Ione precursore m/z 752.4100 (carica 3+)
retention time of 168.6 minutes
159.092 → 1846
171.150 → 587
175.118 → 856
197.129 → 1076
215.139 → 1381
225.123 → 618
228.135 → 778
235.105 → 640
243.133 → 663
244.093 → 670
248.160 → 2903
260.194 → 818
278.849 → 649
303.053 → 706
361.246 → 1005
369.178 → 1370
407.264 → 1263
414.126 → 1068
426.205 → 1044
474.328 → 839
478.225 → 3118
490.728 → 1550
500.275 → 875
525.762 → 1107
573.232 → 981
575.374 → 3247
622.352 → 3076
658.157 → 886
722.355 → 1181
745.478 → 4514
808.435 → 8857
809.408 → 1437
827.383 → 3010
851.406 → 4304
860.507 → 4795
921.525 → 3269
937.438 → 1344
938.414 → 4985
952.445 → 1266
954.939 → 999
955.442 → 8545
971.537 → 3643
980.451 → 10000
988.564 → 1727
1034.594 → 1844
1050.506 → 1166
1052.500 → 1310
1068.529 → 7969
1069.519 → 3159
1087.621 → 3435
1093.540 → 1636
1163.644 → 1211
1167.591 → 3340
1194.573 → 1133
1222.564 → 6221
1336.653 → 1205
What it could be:
* QLNHFWEIVVQDGITLITK picked at isotope +1, probable
Elemental formula: C105H164N26O29
Theoretical neutral mass: 2253.2158 Da
Explained intensity: 49%
Backbone bonds with an ion: 10 of 18
Protein's organism: Homo sapiens
Neutral mass: 2254.208 Da (M+1 peak)
Order taken from the database: Q1-E7, G13-I14, T18-K19
Fragment ions:
- 159.092: imm. W
- 197.129: int. IT-18
- 215.139: int. IT
- 225.123: b2-17
- 228.135: int. LN
- 243.133: int. EI
- 244.093: int. QD
- 248.160: y2
- 361.246: y3
- 474.328: y4
- 478.225: b7^2
- 525.762: b8-18^2
- 575.374: y5
- 745.478: y7
- 860.507: y8
- 937.438: b7-18
- 938.414: b7-17
- 955.442: b7
- 971.537: y9-17
- 988.564: y9
- 1050.506: b8-18
- 1068.529: b8
- 1087.621: y10
- 1167.591: b9

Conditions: The sample derives from Homo sapiens. Sample details: material: monocyte culture supernatant (secretome); method: SDS-PAGE in-gel digest, nanoLC-MS/MS Q Exactive HCD, label-free. Proteolytic enzyme: trypsin. Fragmentation = HCD.